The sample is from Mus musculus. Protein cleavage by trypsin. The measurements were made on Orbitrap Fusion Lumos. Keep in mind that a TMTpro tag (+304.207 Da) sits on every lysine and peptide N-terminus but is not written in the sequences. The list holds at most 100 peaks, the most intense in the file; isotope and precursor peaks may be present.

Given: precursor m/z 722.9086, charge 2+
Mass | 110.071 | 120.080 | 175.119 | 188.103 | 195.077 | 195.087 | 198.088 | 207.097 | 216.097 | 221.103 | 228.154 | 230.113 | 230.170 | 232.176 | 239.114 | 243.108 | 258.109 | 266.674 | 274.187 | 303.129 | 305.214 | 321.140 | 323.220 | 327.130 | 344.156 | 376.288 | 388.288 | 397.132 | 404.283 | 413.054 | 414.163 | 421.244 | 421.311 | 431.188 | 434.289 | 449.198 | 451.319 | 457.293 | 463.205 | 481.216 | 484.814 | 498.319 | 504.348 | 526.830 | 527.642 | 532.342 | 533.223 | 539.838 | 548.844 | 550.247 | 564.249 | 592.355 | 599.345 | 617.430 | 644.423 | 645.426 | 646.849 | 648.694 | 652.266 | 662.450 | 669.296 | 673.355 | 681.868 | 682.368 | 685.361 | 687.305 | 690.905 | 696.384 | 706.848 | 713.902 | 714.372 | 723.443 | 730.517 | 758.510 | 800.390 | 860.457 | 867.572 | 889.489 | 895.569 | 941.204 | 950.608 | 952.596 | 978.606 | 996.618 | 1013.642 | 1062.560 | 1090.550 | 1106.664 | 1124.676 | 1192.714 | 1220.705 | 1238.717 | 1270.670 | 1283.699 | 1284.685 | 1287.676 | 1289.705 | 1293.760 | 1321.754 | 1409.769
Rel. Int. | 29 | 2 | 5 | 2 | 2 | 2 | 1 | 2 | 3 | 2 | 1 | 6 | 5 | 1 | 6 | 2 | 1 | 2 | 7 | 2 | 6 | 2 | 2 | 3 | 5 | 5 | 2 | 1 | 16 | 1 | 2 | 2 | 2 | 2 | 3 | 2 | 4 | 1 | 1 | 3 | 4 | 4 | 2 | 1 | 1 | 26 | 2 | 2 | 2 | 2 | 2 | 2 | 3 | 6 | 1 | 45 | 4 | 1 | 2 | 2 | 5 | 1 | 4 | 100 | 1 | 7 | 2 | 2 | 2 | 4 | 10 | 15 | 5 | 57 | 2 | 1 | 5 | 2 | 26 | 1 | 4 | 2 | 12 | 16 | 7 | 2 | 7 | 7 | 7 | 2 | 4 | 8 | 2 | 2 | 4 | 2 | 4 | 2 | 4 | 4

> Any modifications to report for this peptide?
No, there is none to report.

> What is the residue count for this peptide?
Residue count: 10.

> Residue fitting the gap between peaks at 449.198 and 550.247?
Measured gap 101.049 versus residue mass 101.048: a match to threonine (T).

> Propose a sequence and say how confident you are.
VQLLHTQNTS 0.99

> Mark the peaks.
207.097	y2
321.140	y3
449.198	y4
550.247	y5
687.305	y6
344.156	y6++
800.390	y7
404.283	b1
532.342	b2
645.426	b3
758.510	b4
895.569	b5
996.618	b6
1124.676	b7
1238.717	b8
303.129	y3-H2O
431.188	y4-H2O
533.223	y5-NH3
669.296	y6-H2O
978.606	b6-H2O
1106.664	b7-H2O
1220.705	b8-H2O
1321.754	b9-H2O
376.288	a1
504.348	a2
617.430	a3
730.517	a4
867.572	a5
713.902	precursor-H2O++
188.103	int. NT-CO
198.088	int. NT-H2O
216.097	int. NT
221.103	int. HT-H2O
230.113	int. TQ
239.114	int. HT
243.108	int. QN
481.216	int. HTQN
110.071	imm H
305.214	intact tag